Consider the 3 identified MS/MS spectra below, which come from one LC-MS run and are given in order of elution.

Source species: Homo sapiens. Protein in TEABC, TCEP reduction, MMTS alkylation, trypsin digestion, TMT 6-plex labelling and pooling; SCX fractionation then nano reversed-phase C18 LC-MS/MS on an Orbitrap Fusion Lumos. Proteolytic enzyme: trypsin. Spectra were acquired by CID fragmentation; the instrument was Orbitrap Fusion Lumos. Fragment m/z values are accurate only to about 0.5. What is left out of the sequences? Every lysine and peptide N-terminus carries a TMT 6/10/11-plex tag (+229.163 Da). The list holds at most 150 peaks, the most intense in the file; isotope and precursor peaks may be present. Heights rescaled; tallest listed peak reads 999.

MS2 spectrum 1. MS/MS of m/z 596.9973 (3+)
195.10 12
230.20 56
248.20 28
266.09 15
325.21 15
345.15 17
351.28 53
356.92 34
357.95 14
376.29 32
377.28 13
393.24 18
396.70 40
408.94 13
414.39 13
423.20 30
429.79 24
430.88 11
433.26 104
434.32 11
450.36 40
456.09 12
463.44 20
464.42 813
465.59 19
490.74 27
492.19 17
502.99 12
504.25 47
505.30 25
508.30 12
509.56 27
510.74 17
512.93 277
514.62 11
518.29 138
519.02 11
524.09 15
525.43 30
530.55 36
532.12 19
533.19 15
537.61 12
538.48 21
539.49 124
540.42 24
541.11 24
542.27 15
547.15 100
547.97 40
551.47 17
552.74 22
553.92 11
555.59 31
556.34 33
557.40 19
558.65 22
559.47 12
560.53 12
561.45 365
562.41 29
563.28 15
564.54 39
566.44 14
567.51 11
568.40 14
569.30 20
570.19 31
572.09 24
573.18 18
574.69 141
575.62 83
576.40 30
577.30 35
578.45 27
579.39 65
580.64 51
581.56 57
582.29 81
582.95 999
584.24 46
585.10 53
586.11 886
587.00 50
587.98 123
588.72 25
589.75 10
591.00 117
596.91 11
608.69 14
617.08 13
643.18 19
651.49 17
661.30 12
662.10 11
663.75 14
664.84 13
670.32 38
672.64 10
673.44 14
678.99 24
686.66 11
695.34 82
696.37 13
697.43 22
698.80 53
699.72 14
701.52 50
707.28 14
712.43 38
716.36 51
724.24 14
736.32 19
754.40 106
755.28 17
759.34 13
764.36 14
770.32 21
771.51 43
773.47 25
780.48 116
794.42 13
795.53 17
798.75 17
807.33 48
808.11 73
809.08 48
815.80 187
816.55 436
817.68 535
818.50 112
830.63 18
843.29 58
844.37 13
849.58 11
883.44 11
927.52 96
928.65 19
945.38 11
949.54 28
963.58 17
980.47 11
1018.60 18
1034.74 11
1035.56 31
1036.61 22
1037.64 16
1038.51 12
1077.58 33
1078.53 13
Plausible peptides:
  YYRPPEGTYGK (90%)
Marked peaks: y1+ = 376.29; y2+ = 433.26; y2+ iso1 = 434.32; y7++ = 490.74; b6++ = 518.29; y8++ = 539.49; b7++ = 547.15; b2+ = 556.34; precursor-H2O+++ = 591.00; b9++ = 678.99; b3-NH3+ = 695.34; b3-NH3+ iso1 = 696.37; y4+ = 697.43; b3+ = 712.43; y5+ = 754.40; y5+ iso1 = 755.28; b6+ = 1035.56; b6+ iso1 = 1036.61; y8+ = 1077.58; y8+ iso1 = 1078.53

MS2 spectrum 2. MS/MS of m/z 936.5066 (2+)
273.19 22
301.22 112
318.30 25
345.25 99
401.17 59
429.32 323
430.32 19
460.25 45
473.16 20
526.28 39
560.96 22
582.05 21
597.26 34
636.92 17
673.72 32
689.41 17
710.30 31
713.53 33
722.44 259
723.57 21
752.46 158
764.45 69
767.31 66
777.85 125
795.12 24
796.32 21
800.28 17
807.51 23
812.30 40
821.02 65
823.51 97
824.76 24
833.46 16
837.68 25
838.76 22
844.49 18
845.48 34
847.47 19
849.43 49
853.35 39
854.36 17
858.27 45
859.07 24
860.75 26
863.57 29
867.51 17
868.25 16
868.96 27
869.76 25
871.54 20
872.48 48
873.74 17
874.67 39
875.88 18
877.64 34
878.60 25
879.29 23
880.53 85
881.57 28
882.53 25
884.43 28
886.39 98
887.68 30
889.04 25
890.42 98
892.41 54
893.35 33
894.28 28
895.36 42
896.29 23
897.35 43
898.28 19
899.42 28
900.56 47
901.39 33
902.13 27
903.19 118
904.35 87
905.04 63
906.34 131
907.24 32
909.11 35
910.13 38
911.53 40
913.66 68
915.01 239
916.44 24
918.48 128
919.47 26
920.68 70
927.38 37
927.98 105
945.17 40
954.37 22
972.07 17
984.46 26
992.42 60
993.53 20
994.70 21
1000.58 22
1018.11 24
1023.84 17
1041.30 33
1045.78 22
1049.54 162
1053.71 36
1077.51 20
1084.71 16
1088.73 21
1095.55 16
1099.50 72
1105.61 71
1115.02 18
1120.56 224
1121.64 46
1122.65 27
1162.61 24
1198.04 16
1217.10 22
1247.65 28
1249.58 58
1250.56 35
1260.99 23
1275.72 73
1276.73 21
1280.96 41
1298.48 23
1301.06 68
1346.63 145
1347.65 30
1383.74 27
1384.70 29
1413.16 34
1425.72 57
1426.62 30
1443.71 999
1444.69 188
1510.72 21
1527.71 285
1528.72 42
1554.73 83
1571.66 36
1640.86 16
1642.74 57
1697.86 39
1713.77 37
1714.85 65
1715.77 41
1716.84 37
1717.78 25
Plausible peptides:
  AQPPEAGPQGLHDLGR (99%)
Marked peaks: a1+ = 273.19; b1+ = 301.22; y3+ = 345.25; b2+ = 429.32; b2+ iso1 = 430.32; y4+ = 460.25; b3+ = 526.28; y5+ = 597.26; y14++ = 722.44; b5+ = 752.46; b6+ = 823.51; b7+ = 880.53; b7+ iso1 = 881.57; y10+ = 1049.54; b9+ = 1105.61; y11+ = 1120.56; y11+ iso1 = 1121.64; b10+ = 1162.61; y12+ = 1249.58; y12+ iso1 = 1250.56; b11+ = 1275.72; b11+ iso1 = 1276.73; y13+ = 1346.63; y13+ iso1 = 1347.65; y14-H2O+ = 1425.72; y14-H2O+ iso1 = 1426.62; y14+ = 1443.71; y14+ iso1 = 1444.69; b13-NH3+ = 1510.72; b13+ = 1527.71; b13+ iso1 = 1528.72; y15-NH3+ = 1554.73; b14+ = 1640.86; b15+ = 1697.86

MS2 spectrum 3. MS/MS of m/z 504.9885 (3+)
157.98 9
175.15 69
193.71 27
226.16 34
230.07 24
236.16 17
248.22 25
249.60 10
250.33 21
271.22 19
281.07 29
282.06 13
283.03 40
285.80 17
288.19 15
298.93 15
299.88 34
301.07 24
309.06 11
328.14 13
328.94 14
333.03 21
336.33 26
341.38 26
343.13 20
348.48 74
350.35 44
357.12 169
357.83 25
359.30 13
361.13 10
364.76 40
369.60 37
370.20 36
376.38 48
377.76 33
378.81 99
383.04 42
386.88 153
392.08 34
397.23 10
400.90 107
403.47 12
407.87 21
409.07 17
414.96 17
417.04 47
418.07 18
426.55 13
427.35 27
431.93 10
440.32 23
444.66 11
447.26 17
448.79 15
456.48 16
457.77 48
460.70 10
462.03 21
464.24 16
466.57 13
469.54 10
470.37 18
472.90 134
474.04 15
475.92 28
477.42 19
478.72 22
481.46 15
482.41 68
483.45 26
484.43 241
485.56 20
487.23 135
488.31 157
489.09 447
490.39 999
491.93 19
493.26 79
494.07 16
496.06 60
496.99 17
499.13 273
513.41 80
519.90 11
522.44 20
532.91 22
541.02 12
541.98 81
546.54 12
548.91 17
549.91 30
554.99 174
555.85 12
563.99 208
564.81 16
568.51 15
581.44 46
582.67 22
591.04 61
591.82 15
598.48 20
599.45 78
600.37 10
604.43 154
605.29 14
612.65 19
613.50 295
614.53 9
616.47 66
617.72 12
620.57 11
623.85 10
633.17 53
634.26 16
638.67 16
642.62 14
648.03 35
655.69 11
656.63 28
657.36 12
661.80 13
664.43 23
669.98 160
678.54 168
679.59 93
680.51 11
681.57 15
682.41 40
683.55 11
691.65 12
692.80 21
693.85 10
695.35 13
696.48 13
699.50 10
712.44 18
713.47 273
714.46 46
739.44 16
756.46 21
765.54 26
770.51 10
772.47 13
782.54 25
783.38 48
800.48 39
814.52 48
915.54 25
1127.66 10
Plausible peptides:
  RIVTTPQTVLR (98%)
Marked peaks: y1+ = 175.15; y6++ = 357.12; y3-NH3+ = 370.20; b5++ = 400.90; y7++ = 407.87; y4+ = 488.31; b7++ = 513.41; b8-H2O++ = 554.99; b8++ = 563.99; b3+ = 598.48; b9-H2O++ = 604.43; b9++ = 613.50; y5+ = 616.47; b10++ = 669.98; b4-NH3+ = 682.41; b4-NH3+ iso1 = 683.55; y6+ = 713.47; y6+ iso1 = 714.46; b5-H2O+ = 782.54; b5+ = 800.48; y7+ = 814.52; y8+ = 915.54